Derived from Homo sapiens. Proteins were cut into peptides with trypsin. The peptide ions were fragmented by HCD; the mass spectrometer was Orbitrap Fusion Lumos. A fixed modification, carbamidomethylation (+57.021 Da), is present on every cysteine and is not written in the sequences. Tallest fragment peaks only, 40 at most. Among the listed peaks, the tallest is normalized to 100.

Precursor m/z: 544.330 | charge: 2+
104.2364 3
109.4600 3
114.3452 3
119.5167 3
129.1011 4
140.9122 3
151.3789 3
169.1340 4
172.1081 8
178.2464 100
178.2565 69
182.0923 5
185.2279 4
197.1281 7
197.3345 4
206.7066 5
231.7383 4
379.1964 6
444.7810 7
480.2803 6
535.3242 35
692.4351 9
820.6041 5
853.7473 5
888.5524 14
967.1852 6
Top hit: QAPVLVIYGK (confidence 80%)
Measured neutral mass: 1086.645 Da
Explained peaks: {"129.10": "y1-H2O", "172.11": "a2", "182.09": "b2-H2O", "379.20": "b4-NH3", "444.78": "y8(2+)", "480.28": "y4", "535.32": "prec-H2O(2+)", "692.44": "y6", "888.55": "y8"}